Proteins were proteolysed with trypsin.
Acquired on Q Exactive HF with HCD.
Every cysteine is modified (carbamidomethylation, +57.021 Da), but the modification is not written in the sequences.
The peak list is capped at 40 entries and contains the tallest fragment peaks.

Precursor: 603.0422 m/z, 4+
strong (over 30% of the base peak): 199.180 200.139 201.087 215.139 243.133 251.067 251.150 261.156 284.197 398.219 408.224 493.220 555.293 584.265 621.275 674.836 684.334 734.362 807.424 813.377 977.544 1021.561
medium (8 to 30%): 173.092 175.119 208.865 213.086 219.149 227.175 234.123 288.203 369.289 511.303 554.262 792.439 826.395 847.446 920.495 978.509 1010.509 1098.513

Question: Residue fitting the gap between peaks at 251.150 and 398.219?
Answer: Observed 147.069, residue mass 147.068, matched to phenylalanine (F).

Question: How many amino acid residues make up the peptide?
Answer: It contains 20 residues.

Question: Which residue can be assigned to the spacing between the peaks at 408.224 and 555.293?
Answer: It works out to 147.069, which fits phenylalanine (F) (residue mass 147.068).

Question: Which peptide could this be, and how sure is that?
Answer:
1) LHFLTADGDHLQFTEEFFNK [0.99]

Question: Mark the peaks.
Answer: y2 at 261.156, y3 at 408.224, y4 at 555.293, y5 at 684.334, y6 at 813.377, b2 at 251.150, b3 at 398.219, b4 at 511.303, b10++ at 554.262, b12++ at 674.836

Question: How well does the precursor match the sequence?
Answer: Referenced to the computed m/z of 603.0432, the error is -1.7 ppm.

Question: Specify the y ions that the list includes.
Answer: y2, y3, y4, y5 and y6.

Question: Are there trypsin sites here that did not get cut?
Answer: No.